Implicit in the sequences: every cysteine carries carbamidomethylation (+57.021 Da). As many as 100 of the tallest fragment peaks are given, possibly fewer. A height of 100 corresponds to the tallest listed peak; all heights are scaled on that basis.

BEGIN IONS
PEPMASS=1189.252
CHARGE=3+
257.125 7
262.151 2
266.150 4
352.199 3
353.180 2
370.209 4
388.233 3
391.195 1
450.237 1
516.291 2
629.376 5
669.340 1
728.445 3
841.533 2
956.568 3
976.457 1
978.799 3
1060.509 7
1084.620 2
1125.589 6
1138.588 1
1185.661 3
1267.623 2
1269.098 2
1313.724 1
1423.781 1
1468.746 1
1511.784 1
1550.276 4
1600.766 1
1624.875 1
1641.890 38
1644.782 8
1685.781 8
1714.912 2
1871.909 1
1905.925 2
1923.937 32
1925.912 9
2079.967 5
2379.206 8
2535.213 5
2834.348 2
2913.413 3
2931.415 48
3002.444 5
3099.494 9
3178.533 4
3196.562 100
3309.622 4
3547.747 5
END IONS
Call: QQLPPAPPTTPSVTAPPAEPQVGEDAETPRDESR
Chance of being right: 90%
Modified residues: none
Intensity explained: 59%
Backbone bonds with an ion: 12 of 33
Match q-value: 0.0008
Taxon: Streptomyces rimosus
Precursor neutral mass: 3564.734 Da
Order not shown by the fragments: P8-T10, P11-A15, P16-E19, P20-D25, A26-D31, S33-R34
Interpreted peaks: 262.151 -> y2 +SR, 391.195 -> y3 +E, 1060.509 -> y9, 1685.781 -> y15, 2079.967 -> y19, 2535.213 -> y24, 2834.348 -> y27 +PTT, 2931.415 -> y28 +P, 3002.444 -> y29 +A, 3099.494 -> y30 +P, 3196.562 -> y31 +P, 3309.622 -> y32 +L, 257.125 -> b2 +QQ, 370.209 -> b3 +L, 2913.413 -> y28-H2O, 3178.533 -> y31-H2O, 352.199 -> b3-H2O, 353.180 -> b3-NH3, 450.237 -> b4-NH3, 266.150 -> internal PPA

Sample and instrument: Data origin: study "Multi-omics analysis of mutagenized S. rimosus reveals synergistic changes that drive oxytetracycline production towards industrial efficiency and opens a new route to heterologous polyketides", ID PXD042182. The sample is from Streptomyces rimosus subsp. rimosus. Experimental condition: material: cells. Enzyme: trypsin. Measurements were performed with Q Exactive HF as the instrument. Where isotope peaks gave a fragment's charge, it was converted to its singly charged m/z.